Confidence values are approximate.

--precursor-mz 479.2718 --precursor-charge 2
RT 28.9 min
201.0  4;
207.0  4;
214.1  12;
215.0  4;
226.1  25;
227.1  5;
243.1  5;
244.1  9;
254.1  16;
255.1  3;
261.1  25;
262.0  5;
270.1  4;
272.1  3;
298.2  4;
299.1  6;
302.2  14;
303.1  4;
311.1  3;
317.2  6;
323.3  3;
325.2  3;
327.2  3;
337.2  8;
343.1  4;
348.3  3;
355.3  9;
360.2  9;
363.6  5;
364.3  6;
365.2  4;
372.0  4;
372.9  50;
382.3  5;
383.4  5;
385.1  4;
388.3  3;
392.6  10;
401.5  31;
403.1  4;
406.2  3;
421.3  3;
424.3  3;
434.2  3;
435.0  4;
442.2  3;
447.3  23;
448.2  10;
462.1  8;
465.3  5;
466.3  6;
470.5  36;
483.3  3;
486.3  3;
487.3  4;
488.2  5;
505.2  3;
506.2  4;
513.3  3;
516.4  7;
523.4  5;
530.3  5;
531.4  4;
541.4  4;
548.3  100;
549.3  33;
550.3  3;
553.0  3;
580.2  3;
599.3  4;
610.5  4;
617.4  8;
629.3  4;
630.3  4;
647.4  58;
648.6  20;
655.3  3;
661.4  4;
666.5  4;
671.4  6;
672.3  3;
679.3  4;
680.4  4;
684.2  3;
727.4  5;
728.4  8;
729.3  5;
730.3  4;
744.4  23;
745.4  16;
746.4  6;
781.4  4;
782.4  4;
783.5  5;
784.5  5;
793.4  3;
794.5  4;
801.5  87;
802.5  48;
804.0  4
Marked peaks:
* 261.1 = y(2)+
* 360.2 = y(3)+
* 447.3 = y(4)+
* 548.3 = y(5)+
* 647.4 = y(6)+
* 744.4 = y(7)+
* 372.9 = y(7)++
* 801.5 = y(8)+
* 401.5 = y(8)++
* 214.1 = b(3)+
* 311.1 = b(4)+
* 243.1 = y(2)-H2O+
* 244.1 = y(2)-NH3+
* 530.3 = y(5)-H2O+
* 784.5 = y(8)-NH3+
* 679.3 = b(8)-H2O+
* 793.4 = b(9)-H2O+
* 470.5 = prec-H2O++
* 549.3 = y(5)+ M+1
* 648.6 = y(6)+ M+1
* 802.5 = y(8)+ M+1
Proposed peptides:
  GVGPVTSVNK, 99%
Mods: none; Formula: C41H72N12O14; Calculated mass: 956.5291 Da; Matched intensity: 59%; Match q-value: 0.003; Neutral mass: 956.529 Da; Peptide ends: one end was not made by the enzyme; Order not fixed by the main ion series: G1-V2, N9-K10

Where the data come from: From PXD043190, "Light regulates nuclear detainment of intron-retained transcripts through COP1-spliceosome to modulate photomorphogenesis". The sample was prepared from Arabidopsis thaliana. Sample details: genotype: DCS5 overexpression (YFP tag); treatment: immunoprecipitation bait DCS5 (YFP tag). Proteolytic enzyme: trypsin. MS2 spectra: HCD, acquired on Orbitrap Fusion. Fragment tolerance: 0.5 m/z.